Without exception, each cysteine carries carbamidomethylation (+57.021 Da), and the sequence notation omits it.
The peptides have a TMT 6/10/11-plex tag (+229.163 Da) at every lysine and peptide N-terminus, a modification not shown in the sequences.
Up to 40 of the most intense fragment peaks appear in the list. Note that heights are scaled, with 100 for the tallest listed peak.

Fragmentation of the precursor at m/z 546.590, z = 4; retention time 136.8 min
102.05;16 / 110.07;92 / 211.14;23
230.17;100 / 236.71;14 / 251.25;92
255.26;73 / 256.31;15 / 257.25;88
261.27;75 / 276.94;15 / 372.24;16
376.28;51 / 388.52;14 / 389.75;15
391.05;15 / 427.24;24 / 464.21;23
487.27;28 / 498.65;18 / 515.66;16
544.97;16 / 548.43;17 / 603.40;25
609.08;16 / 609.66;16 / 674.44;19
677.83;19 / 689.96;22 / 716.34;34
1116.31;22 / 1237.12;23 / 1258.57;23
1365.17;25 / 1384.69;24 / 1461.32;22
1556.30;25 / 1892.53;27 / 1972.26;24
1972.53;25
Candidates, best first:
- AADNDIKIPIANLK (confidence 0.90)
PTMs: only the fixed ones
Bond coverage: 6 of 13
Observed mass: 2182.331 Da
Residues the ladder does not order: A1-A2, N4-D5, I6-I10, N12-L13
Fragment assignments:
y1	376.28
y3	603.40
y4	674.44
b2	372.24
b3	487.27
b5	716.34
whole tag	230.17

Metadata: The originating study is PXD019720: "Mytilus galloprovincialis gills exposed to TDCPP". Taxonomy: Mytilus galloprovincialis. Sample details: run type: fraction series; material: gills; mixed conditions: control, solvent control (acetone) and TDCPP 10 µg/L at 7 and 28 days; extract: high pH reversed-phase peptide fraction; fraction: fraction 6. Proteins were subjected to digestion with trypsin. The experiment used LTQ Orbitrap Elite as its mass spectrometer.